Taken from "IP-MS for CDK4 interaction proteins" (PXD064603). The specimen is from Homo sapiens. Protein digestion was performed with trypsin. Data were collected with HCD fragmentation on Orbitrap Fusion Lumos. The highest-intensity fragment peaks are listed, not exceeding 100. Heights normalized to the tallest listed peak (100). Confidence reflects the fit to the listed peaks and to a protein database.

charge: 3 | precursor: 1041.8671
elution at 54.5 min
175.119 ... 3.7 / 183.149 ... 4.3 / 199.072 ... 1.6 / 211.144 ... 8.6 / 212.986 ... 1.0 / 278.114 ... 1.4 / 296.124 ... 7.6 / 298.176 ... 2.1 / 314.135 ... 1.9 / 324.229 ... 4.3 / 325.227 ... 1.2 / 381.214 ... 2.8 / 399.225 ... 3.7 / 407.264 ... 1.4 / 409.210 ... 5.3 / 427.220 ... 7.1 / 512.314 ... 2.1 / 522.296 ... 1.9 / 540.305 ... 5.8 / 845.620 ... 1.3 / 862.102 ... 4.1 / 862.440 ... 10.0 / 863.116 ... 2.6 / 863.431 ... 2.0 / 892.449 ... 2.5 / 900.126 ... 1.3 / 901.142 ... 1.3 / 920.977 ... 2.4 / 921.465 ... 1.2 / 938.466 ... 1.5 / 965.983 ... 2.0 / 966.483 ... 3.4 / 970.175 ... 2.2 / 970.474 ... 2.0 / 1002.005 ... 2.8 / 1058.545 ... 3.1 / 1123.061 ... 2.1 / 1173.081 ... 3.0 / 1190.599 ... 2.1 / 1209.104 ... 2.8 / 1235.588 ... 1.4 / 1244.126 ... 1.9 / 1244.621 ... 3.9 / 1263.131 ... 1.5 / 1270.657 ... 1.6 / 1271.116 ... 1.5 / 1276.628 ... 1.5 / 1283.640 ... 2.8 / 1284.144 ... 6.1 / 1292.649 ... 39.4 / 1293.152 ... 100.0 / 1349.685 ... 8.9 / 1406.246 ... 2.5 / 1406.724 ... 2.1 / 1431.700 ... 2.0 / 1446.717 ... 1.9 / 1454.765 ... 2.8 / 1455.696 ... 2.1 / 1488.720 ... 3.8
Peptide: ESPLLPAATELAFHTVNC[+71.0371]SALNAEELRR
Est. probability: 30%
Peaks accounted for: 175.119 -> y1, 199.072 -> b2-H2O, 296.124 -> b3-H2O, 298.176 -> int(SPL), 314.135 -> b3, 324.229 -> int(PLL), 399.225 -> a4, 409.210 -> b4-H2O, 427.220 -> b4, 522.296 -> b5-H2O, 540.305 -> b5, 892.449 -> y15++, 965.983 -> y16++, 966.483 -> y16++ isotope, 1173.081 -> y20++, 1244.126 -> y22++, 1244.621 -> y22++ isotope, 1283.640 -> y23-H2O++, 1284.144 -> y23-NH3++, 1292.649 -> y23++, 1293.152 -> y23++ isotope, 1446.717 -> y12